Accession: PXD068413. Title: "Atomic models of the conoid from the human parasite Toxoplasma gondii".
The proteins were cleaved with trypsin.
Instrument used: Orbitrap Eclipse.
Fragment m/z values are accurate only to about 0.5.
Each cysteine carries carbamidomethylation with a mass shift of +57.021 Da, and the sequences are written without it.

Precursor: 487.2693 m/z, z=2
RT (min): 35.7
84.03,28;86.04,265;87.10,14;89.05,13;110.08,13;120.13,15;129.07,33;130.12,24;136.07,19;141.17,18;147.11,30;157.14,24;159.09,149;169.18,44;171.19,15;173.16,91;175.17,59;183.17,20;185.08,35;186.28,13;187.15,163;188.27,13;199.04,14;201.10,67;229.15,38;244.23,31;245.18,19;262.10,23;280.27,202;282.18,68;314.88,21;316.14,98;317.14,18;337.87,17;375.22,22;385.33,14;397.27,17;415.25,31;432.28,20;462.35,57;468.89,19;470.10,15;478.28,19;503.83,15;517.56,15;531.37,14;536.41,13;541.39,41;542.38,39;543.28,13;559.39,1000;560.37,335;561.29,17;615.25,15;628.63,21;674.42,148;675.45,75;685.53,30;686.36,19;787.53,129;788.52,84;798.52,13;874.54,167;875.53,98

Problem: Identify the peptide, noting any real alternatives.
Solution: VSLDPSISR
How sure: confident, 99%

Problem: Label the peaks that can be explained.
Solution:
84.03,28 ?;86.04,265 immonium L/I;87.10,14 ?;89.05,13 ?;110.08,13 ?;120.13,15 ?;129.07,33 ?;130.12,24 ?;136.07,19 ?;141.17,18 ?;147.11,30 ?;157.14,24 y1-18;159.09,149 a2;169.18,44 b2-18;171.19,15 ?;173.16,91 ?;175.17,59 y1;183.17,20 ?;185.08,35 ?;186.28,13 ?;187.15,163 b2;188.27,13 ?;199.04,14 ?;201.10,67 ?;229.15,38 ?;244.23,31 y2-18;245.18,19 ?;262.10,23 y2;280.27,202 y5(2+);282.18,68 b3-18;314.88,21 ?;316.14,98 ?;317.14,18 ?;337.87,17 ?;375.22,22 y3;385.33,14 ?;397.27,17 ?;415.25,31 b4;432.28,20 ?;462.35,57 y4;468.89,19 ?;470.10,15 ?;478.28,19 ?;503.83,15 ?;517.56,15 ?;531.37,14 ?;536.41,13 ?;541.39,41 y5-18;542.38,39 ?;543.28,13 ?;559.39,1000 y5;560.37,335 y5 iso1;561.29,17 ?;615.25,15 ?;628.63,21 ?;674.42,148 y6;675.45,75 y6 iso1;685.53,30 ?;686.36,19 ?;787.53,129 y7;788.52,84 y7 iso1;798.52,13 ?;874.54,167 y8;875.53,98 y8 iso1

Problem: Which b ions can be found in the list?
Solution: b2 and b4.